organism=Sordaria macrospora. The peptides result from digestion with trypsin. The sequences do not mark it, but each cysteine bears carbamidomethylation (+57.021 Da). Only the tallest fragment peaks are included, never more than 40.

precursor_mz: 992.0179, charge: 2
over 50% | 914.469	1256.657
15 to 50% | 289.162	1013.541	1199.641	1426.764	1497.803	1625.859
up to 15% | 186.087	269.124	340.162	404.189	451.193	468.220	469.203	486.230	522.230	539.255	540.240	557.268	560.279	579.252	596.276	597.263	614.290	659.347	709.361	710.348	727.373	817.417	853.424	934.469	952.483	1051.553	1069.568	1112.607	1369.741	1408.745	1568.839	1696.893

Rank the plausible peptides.
NATAGAAGIGSVVPSAVGVDNR, high, 99%

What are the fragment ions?
* 289.162 = y2
* 404.189 = y3
* 560.279 = y5
* 659.347 = y6
* 817.417 = y8
* 914.469 = y9
* 1013.541 = y10
* 1112.607 = y11
* 1199.641 = y12
* 1256.657 = y13
* 1369.741 = y14
* 1426.764 = y15
* 1497.803 = y16
* 1568.839 = y17
* 1625.859 = y18
* 1696.893 = y19
* 186.087 = b2
* 486.230 = b6
* 557.268 = b7
* 614.290 = b8
* 727.373 = b9
* 1069.568 = b13
* 1408.745 = y15-H2O
* 269.124 = b3-H2O
* 340.162 = b4-H2O
* 468.220 = b6-H2O
* 469.203 = b6-NH3
* 539.255 = b7-H2O
* 540.240 = b7-NH3
* 596.276 = b8-H2O
* 597.263 = b8-NH3
* 709.361 = b9-H2O
* 710.348 = b9-NH3
* 853.424 = b11-H2O
* 952.483 = b12-H2O
* 1051.553 = b13-H2O

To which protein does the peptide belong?
Clustered mitochondria protein homolog (CLU1, A0A8S8ZTN5), residues 1144 to 1165.

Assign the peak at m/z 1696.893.
The peak at m/z 1696.893 is y19: the last 19 residues (AGAAGIGSVVPSAVGVDNR), charge 1+.